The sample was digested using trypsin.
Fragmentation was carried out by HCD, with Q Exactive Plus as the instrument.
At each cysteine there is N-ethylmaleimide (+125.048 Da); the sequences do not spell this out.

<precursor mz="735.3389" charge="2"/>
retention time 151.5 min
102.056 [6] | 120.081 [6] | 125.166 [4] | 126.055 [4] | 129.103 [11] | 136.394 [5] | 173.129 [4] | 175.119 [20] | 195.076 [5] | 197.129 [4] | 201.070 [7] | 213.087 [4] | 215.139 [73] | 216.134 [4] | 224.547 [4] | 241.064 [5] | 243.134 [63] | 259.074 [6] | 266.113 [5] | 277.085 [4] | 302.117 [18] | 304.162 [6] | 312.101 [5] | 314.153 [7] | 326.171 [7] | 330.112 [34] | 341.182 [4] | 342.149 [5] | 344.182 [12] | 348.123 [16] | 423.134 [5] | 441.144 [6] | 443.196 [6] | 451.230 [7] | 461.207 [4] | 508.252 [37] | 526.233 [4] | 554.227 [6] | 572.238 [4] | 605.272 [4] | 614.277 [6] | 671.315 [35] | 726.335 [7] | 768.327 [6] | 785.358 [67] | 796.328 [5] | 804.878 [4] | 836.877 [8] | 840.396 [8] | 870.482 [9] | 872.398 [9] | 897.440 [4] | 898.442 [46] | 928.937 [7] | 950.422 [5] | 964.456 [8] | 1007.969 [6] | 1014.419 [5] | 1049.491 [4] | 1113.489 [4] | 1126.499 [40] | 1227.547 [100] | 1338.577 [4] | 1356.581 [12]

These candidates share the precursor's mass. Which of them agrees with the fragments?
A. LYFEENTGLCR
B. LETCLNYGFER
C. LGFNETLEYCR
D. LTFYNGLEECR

Candidate B. Totals of matched b and y ions: 2 for A, 14 for B, 2 for C and 3 for D.

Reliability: almost certain
Assignments: 102.056 imm(E) | 120.081 imm(F) | 175.119 y1 | 215.139 a2 | 243.134 b2 | 302.117 int. TC-28 | 304.162 y2 | 312.101 int. TC-18 | 314.153 int. CL-28 | 326.171 b3-18 | 330.112 int. TC | 342.149 int. CL | 344.182 b3 | 443.196 int. TCL | 451.230 y3 | 508.252 y4 | 554.227 b4-18 | 572.238 b4 | 605.272 y9-18^2+ | 614.277 y9^2+ | 671.315 y5 | 726.335 parent-18^2+ | 768.327 y6-17 | 785.358 y6 | 898.442 y7 | 1126.499 y8 | 1227.547 y9 | 1338.577 y10-18 | 1356.581 y10